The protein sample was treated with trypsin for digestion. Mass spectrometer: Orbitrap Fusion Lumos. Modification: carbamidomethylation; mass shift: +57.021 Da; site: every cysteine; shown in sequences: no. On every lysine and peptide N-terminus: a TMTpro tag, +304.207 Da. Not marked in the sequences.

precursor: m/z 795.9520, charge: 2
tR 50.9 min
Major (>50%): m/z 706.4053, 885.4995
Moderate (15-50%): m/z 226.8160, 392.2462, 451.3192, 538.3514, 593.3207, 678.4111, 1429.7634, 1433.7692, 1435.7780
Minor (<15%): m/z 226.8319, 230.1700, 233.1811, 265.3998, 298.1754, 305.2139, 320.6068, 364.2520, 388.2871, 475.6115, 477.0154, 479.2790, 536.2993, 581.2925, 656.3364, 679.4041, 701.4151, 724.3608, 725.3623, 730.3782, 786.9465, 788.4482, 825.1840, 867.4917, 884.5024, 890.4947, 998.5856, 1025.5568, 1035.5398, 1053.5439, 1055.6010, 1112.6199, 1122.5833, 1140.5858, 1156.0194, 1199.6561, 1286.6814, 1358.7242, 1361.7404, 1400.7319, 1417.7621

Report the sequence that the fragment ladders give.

Precursor: m/z 795.9520; charge: 2+; neutral mass: 1589.889 Da.

y ions, from the C-terminus, starting at water plus a proton (19.018):
y1 451.3192: +432.3014 = K(+304.21)
y2 538.3514: +87.0322 = S
y3 701.4151: +163.0637 = Y
y4 788.4482: +87.0331 = S
y5 885.4995: +97.0513 = P
y6 998.5856: +113.0861 = L/I
y7 1055.6010: +57.0154 = G
y8 1112.6199: +57.0189 = G
y9 1199.6561: +87.0362 = S
What is left from the last y ion to MH+: 391.24 = S with the terminal +304.21

The b-ion series, read from the N-terminus, with a start of 1.007 (one proton):
b1 392.2462: +391.2389 = S with the terminal +304.21
b2 479.2790: +87.0328 = S
b3 536.2993: +57.0203 = G
b4 593.3207: +57.0214 = G
b5 706.4053: +113.0846 = L/I
b7 890.4947: +184.0894 = a gap that may be P + S (this step gives no order)
b8 1053.5439: +163.0492 = Y
b9 1140.5858: +87.0419 = S
From the last b ion to the whole peptide (MH+, less water): 432.30 = K(+304.21)

The matching sequence is SSGGLPSYSK, which has a calculated mass of 1589.891 Da. The steps do not tell L from I, so the letters chosen there are not shown by the ladders.

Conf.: 99%
Ions assigned: [(298.18, "internal-LPS"), (305.21, "tag ion"), (364.25, "a1"), (392.25, "b1"), (451.32, "y1"), (479.28, "b2"), (536.30, "b3"), (538.35, "y2"), (593.32, "b4"), (678.41, "a5"), (701.42, "y3"), (706.41, "b5"), (786.95, "precursor-H2O 2+"), (788.45, "y4"), (867.49, "y5-H2O"), (885.50, "y5"), (890.49, "b7"), (998.59, "y6"), (1025.56, "a8"), (1035.54, "b8-H2O"), (1053.54, "b8"), (1055.60, "y7"), (1112.62, "y8"), (1122.58, "b9-H2O"), (1140.59, "b9"), (1199.66, "y9")]